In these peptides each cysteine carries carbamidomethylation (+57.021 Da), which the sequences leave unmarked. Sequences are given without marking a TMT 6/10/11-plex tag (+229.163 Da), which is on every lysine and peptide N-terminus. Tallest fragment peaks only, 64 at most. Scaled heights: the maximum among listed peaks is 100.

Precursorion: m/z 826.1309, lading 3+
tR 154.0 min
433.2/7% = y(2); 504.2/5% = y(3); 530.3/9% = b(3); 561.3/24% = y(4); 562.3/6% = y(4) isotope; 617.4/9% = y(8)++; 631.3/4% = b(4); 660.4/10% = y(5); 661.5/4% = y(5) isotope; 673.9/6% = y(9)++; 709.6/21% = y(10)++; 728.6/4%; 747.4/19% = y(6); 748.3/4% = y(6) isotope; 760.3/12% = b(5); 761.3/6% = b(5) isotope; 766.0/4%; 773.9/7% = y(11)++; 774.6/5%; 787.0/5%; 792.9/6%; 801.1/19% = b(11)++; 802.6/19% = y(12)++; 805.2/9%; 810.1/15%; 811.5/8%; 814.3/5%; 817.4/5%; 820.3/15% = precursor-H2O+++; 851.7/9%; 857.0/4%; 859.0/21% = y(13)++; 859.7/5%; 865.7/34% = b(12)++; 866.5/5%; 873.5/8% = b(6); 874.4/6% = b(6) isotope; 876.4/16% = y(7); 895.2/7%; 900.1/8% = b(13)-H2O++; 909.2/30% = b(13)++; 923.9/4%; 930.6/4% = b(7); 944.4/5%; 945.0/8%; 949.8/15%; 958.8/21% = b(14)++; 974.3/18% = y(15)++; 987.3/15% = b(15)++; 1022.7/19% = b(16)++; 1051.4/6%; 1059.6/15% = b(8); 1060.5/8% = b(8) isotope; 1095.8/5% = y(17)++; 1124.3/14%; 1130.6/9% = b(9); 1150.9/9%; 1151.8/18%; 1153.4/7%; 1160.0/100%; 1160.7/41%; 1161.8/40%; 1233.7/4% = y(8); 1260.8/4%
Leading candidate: GNETEIGEALKESVGAGK (prob. 0.99)
Calculated mass: 2475.3789 Da
Precursor error: -3.2 ppm
Matched intensity: 55%
Backbone bonds with an ion: 15 of 17
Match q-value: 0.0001
From protein: Aldo-keto reductase family 1 member A1 (Akr1a1, P51635)
Protein's organism: Rattus norvegicus
Precursor neutral mass: 2475.371 Da
Order not shown by the fragments: N2-E3, G17-K18

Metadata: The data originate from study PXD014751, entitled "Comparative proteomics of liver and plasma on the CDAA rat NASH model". This sample is of Rattus norvegicus origin. Sample details: strain: Han Wistar (RjHan:WI); time: 12 weeks on diet; diet: CDAA and CSAA animals mixed in one TMT plex. Digested with trypsin. Setup: Orbitrap Fusion Lumos, CID. Fragment m/z values are accurate only to about 0.5.